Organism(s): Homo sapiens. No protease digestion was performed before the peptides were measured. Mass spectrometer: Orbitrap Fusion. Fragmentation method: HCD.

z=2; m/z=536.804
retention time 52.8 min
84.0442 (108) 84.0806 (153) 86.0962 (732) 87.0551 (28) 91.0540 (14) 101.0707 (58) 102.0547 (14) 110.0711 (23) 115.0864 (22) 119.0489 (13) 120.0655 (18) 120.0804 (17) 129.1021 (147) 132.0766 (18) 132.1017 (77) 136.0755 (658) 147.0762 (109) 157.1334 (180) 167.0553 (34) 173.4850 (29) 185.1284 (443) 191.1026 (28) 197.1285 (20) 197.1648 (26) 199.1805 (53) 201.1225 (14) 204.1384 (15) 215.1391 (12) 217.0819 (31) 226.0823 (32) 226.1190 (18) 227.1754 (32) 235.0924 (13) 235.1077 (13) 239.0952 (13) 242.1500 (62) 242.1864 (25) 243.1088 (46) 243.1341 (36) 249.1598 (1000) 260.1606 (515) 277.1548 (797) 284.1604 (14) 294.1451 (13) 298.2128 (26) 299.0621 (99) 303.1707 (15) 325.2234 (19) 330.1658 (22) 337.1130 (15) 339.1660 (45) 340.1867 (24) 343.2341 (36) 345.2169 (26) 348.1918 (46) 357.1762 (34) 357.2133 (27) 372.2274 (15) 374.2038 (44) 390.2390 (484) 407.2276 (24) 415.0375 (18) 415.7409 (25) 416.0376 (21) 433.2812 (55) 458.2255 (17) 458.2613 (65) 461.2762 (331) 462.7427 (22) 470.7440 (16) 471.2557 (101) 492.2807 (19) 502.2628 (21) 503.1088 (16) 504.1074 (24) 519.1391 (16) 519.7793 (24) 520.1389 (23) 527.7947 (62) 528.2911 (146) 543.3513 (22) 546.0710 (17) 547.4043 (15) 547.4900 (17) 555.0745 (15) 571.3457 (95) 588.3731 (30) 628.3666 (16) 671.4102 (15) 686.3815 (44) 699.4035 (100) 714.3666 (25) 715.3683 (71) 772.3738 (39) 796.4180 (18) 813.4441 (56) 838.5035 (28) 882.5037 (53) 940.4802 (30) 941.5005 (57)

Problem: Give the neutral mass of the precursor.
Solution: 1071.593 Da, calculated as (m/z − 1.00728) × 2.

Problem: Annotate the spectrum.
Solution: [(86.0962, "imm. L/I"), (260.1606, "y2"), (84.0806, "imm. K-NH3"), (528.2911, "prec-NH3 2+"), (84.0442, "imm. Q-NH3"), (471.2557, "b8 2+"), (699.4035, "b6"), (571.3457, "b5"), (132.1017, "y1"), (458.2613, "b4"), (242.1500, "y2-H2O"), (527.7947, "prec-H2O 2+"), (101.0707, "imm. Q"), (941.5005, "b8"), (813.4441, "b7"), (374.2038, "y3"), (343.2341, "b3"), (243.1341, "y2-NH3"), (357.1762, "y3-NH3"), (87.0551, "imm. N"), (242.1864, "b2"), (407.2276, "b7 2+"), (462.7427, "b8-NH3 2+"), (543.3513, "a5"), (330.1658, "int ITD"), (502.2628, "y4"), (325.2234, "b3-H2O"), (796.4180, "b7-NH3"), (458.2255, "int TDLQ"), (671.4102, "a6")]

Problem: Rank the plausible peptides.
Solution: KITDLQNQL
Reliability: secure

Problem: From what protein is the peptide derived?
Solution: Hyaluronan mediated motility receptor (HMMR, O75330), residues 536 to 544.

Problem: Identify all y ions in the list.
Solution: y1, y2, y3 and y4.

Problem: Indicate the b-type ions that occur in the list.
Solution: b2, b3, b4, b5, b6, b7 and b8.

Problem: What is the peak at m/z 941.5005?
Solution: The identity of the m/z 941.5005 peak is b8: the first 8 residues (KITDLQNQ), charge 1+.